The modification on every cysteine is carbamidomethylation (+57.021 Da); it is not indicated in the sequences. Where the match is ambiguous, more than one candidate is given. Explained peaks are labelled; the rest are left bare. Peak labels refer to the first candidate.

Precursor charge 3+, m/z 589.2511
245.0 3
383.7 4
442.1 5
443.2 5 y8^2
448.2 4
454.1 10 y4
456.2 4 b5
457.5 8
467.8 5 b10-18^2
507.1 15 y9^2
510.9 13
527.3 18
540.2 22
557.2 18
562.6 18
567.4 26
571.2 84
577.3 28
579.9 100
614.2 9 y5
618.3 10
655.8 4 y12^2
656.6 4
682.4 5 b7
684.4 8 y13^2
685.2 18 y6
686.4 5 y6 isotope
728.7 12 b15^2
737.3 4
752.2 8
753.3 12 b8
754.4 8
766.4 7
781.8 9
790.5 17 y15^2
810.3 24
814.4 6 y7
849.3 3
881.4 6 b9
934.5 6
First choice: ADPDGPEAQAEACSGER[+6.0201] (99%)
Molecular formula: C62[13C]6H106N22O31S
Theoretical neutral mass: 1764.7316 Da
Share of listed intensity explained: 25%
Cleavages seen: 11 of 16
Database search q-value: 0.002
Taxon: Homo sapiens
Neutral mass: 1764.731 Da
Stretches of unproven order: A1-D2, P3-D4, P6-E7, S14-G15, E16-R17

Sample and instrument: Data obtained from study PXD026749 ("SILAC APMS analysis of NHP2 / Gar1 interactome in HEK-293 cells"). Species of origin: Homo sapiens. Affinity purification coupled to triple SILAC quantification was used to map the interactomes of the box H/ACA RNP core proteins NHP2 and GAR1 in human cells, to identify assembly intermediates and associated factors. GFP-tagged baits were induced for 3 h in stable cell lines, and GFP-Trap immunoprecipitates from differently labelled control and bait cells were pooled and analysed together. Recorded for this sample: strain: HEK293 Flp-In T-REx; material: GFP-Trap immunoprecipitate from whole-cell extract; treatment: doxycycline induction of GFP-tagged bait; time: 3 h induction; extract: SDS-PAGE gel slices, in-gel trypsin digest; mixed silac conditions: parental control cells (light), GFP-NHP2 (medium), GFP-GAR1 (heavy). Digestion: trypsin. Data were collected on LTQ Orbitrap Elite. Fragments were measured at unit resolution, so match them within 0.5 m/z.